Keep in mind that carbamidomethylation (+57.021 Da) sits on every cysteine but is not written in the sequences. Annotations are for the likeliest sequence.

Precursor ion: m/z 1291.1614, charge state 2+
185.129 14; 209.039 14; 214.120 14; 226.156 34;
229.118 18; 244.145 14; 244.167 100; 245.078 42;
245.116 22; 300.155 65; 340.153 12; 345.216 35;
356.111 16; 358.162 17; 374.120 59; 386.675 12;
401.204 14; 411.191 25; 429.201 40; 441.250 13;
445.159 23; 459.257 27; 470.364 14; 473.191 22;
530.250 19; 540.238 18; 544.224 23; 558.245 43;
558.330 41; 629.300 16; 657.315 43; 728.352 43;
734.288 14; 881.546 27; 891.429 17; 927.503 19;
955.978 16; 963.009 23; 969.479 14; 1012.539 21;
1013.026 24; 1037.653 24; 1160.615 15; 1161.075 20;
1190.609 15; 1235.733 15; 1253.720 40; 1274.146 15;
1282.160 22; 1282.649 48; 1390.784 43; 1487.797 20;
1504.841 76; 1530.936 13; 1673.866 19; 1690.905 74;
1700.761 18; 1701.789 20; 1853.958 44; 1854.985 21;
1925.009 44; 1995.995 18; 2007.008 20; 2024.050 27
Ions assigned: 244.167 -> y2+ +PK, 345.216 -> y3+ +T, 459.257 -> y4+ +N, 558.330 -> y5+ +V, 881.546 -> y8+ +PLI, 1037.653 -> y9+ +R, 1253.720 -> y11+ +SE, 1390.784 -> y12+ +H, 1504.841 -> y13+ +N, 1690.905 -> y14+ +W, 1853.958 -> y15+ +Y, 927.503 -> y15++, 1925.009 -> y16+ +A, 963.009 -> y16++, 2024.050 -> y17+ +V, 1012.539 -> y17++, 185.129 -> b2+ +AL, 300.155 -> b3+ +D, 429.201 -> b4+ +E, 558.245 -> b5+ +E, 657.315 -> b6+ +V, 728.352 -> b7+ +A, 1700.761 -> b14+, 226.156 -> y2-H2O+, 441.250 -> y4-H2O+, 1235.733 -> y11-H2O+, 1487.797 -> y13-NH3+, 1673.866 -> y14-NH3+, 2007.008 -> y17-NH3+, 411.191 -> b4-H2O+, 540.238 -> b5-H2O+, 1161.075 -> b20-NH3++, 401.204 -> a4+, 530.250 -> a5+, 1282.160 -> p-H2O++, 1282.649 -> p-NH3++, 214.120 -> int(VN), 229.118 -> int(LD), 245.078 -> int(DE), 340.153 -> int(LDE-H2O), 356.111 -> int(DEE-H2O), 358.162 -> int(LDE), 374.120 -> int(DEE), 473.191 -> int(DEEV)
Top candidate: ALDEEVAYWNHSERPLIVNTPK - high
Modified residues: none
Formula: C116H177N31O36
Matched intensity: 81%
Cleavages seen: 16 of 21
Taxon: Kuenenia stuttgartiensis

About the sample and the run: Species listed for the study: Candidatus Kuenenia stuttgartensis and Candidatus Brocadia sapporoensis. The study characterises the surface-layer protein glycosylation of anammox bacteria, mainly Ca. Kuenenia stuttgartiensis, using a new untargeted glycoproteomics approach that bins glycan masses from high-resolution shotgun proteomics data. Enrichment culture biomass and a gel-isolated putative surface-layer protein of Ca. Brocadia sapporoensis were analysed. Experimental condition: material: enrichment culture biomass. Peptides were generated by digestion with trypsin. MS/MS on Q Exactive, fragmentation by HCD.